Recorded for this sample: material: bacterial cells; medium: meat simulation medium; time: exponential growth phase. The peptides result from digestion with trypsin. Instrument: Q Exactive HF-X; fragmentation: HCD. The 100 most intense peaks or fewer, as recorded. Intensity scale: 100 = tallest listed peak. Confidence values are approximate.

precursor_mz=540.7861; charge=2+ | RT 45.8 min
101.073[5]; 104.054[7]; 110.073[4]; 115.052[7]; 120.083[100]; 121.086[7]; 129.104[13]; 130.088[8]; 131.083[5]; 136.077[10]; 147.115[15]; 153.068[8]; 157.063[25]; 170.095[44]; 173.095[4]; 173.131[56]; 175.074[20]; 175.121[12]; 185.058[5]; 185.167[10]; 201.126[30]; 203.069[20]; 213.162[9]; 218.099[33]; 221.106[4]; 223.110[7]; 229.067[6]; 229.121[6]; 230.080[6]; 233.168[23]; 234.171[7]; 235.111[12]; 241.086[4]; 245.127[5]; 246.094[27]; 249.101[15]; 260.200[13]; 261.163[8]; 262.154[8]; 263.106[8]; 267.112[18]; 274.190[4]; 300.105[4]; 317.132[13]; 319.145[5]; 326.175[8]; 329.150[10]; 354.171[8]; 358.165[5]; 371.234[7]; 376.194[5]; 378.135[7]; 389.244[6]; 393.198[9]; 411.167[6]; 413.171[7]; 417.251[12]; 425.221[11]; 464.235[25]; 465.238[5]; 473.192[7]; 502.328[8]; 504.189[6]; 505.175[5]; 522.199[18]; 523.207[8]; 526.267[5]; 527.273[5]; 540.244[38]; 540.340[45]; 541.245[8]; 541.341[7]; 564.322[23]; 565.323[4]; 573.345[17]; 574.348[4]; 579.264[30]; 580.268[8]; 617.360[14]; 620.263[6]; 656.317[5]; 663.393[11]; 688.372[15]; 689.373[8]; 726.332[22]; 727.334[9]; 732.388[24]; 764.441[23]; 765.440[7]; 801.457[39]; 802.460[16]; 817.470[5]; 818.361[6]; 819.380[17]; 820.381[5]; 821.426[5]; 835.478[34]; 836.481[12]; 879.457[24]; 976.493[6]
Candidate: NMATVFGNVK (prob. 99%)
PTMs: none; Molecular formula: C47H77N13O14S; Theoretical neutral mass: 1079.5434 Da; Explained intensity: 28%; Bonds covered: 6 of 9; Observed mass: 1079.558 Da; Order not fixed by the main ion series: N1-M2, G7-V9
Peak identities:
  120.083 imm F
  835.478 y8
  218.099 a2
  246.094 b2
  564.322 y5
  764.441 y7
  147.115 y1
  129.104 y1-H2O
  317.132 b3
  417.251 y4
  836.481 y8 isotope
  663.393 y6
  130.088 y1-NH3
  121.086 imm F isotope
  104.054 imm M
  765.440 y7 isotope
  229.067 b2-NH3
  818.361 b8-NH3
  817.470 y8-H2O
  319.145 internal FGN
  300.105 b3-NH3
  565.323 y5 isotope
Probably co-isolated: SDFDDIEIK (2+, m/z 541.26): b2 203.069, y2 260.200, y3 389.244, y4 502.328, y5 617.360, y6 732.388, y7 879.457